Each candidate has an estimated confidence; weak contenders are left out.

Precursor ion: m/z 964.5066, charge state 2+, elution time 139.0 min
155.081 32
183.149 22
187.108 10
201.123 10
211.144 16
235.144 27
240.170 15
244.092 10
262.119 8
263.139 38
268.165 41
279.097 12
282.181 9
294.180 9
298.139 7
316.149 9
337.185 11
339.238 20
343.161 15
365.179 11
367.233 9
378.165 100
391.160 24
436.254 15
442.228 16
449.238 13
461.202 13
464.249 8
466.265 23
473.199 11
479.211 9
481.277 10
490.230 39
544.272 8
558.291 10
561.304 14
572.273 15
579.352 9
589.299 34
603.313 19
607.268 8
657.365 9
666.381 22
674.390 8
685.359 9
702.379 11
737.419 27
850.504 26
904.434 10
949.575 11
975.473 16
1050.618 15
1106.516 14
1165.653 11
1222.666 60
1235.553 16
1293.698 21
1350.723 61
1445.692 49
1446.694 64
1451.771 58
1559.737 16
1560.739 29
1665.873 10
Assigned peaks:
294.180 → y2 +FK
466.265 → y4 +TA
579.352 → y5 +I
666.381 → y6 +S
737.419 → y7 +A
850.504 → y8 +I
949.575 → y9 +V
1050.618 → y10 +T
1165.653 → y11 +D
1222.666 → y12 +G
1293.698 → y13 +A
1350.723 → y14 +G
1451.771 → y15 +T
1665.873 → y17 +DV
263.139 → b2 +VY
378.165 → b3 +D
449.238 → y4-NH3
235.144 → a2
201.123 → internal-VT
244.092 → internal-AGD
279.097 → internal-YD
298.139 → internal-DVT-H2O
316.149 → internal-DVT
479.211 → internal-YDVT
Hits: {"VYDVTGAGDTVIASITAFK": "99%"}
Modified residues: none
Formula: C87H138N20O29
Error: +2.5 ppm
Intensity explained: 46%
Bond coverage: 15 of 18
Source protein: ADP-heptose synthase (rfaE, O66836)

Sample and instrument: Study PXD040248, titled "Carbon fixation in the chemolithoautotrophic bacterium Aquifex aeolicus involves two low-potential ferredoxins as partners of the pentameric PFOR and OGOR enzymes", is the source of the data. The analysed material came from Aquifex aeolicus. Sample conditions: strain: VF5; material: cells; medium: SME mineral medium with thiosulfate under H2/CO2; time: late exponential phase; extract: total protein extract (5% SDS), S-Trap digestion. The digestion used trypsin. Instrument: Q Exactive, HCD.